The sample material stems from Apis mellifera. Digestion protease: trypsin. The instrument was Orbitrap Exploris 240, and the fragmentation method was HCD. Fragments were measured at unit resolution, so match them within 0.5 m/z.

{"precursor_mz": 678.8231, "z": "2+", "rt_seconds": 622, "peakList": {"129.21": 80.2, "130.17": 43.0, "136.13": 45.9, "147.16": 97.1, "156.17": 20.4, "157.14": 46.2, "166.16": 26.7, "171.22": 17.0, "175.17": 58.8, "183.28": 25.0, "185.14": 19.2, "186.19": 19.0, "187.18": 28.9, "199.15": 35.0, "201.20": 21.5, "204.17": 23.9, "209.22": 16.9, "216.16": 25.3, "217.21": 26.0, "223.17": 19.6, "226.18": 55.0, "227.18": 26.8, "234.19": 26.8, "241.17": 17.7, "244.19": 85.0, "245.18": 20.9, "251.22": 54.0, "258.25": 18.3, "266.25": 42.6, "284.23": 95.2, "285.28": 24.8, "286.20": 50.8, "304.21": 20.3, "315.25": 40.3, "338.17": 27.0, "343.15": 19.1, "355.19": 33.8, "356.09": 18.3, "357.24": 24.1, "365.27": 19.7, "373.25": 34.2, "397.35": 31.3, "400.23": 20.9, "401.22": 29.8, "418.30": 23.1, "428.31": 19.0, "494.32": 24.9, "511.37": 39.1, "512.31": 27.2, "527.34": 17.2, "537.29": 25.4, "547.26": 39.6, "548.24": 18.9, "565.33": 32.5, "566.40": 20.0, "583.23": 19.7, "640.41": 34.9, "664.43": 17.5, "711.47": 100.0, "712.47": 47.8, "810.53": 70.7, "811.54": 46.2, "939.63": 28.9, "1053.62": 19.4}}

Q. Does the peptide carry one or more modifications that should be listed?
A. No, none to report.

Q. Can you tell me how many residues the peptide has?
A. Peptide length = 12 residues.

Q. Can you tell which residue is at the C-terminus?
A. Lysine, K.

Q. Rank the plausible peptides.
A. {"SSENEVAENLHK": "99%"}

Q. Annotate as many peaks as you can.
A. {"y1-18": 129.21, "y1 or a2": 147.16, "b2-18": 157.14, "b2": 175.17, "y2-18": 266.25, "y2": 284.23, "b3-18": 286.20, "b3": 304.21, "y3": 397.35, "b4-18": 400.23, "b4-17": 401.22, "b4": 418.30, "y4-17": 494.32, "y4": 511.37, "y9^2": 527.34, "b5": 547.26, "b5 isotope": 548.24, "y5": 640.41, "y6": 711.47, "y6 isotope": 712.47, "y7": 810.53, "y7 isotope": 811.54, "y8": 939.63, "y9": 1053.62}

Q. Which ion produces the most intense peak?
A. The ion observed at m/z 711.47 is y6. It represents the last 6 residues (AENLHK), charge 1+.

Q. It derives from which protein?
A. Ribosome assembly factor mrt4 (LOC410200, A0A7M7R6H4), residues 80 to 91.

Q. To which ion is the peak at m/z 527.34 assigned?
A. m/z 527.34 = y9^2; the last 9 residues (NEVAENLHK), charge 2+.

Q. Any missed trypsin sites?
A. No missed cleavages.